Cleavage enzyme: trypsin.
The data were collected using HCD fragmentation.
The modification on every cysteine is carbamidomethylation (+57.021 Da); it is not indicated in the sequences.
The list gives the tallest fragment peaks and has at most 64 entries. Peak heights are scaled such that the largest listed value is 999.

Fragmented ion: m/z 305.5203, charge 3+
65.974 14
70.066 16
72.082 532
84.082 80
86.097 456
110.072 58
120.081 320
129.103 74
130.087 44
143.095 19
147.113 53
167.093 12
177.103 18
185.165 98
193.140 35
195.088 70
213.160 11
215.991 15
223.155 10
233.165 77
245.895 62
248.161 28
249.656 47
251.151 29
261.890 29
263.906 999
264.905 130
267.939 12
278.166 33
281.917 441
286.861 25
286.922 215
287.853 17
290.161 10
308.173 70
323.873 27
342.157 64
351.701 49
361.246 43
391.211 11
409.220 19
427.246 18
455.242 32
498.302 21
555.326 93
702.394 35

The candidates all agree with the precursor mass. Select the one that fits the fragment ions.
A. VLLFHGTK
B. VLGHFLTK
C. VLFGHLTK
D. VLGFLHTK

Answer: C
Ion types: b and y; matched: 5 for A, 6 for B, 10 for C and 7 for D.

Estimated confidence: secure, 99%
Peaks accounted for: 72.082 immonium V, 86.097 immonium L/I, 120.081 immonium F, 185.165 a(2), 555.326 y(5), 84.082 immonium K-NH3, 129.103 y(1)-H2O, 195.088 internal GH, 308.173 internal GHL, 342.157 internal FGH, 110.072 immonium H, 147.113 y(1), 351.701 y(6)(2+), 249.656 y(4)(2+), 130.087 y(1)-NH3, 361.246 y(3), 702.394 y(6), 278.166 y(5)(2+), 455.242 internal LFGH, 251.151 internal HL, 248.161 y(2), 498.302 y(4), 409.220 internal GHLT, 167.093 internal GH-CO, 213.160 b(2), 223.155 internal HL-CO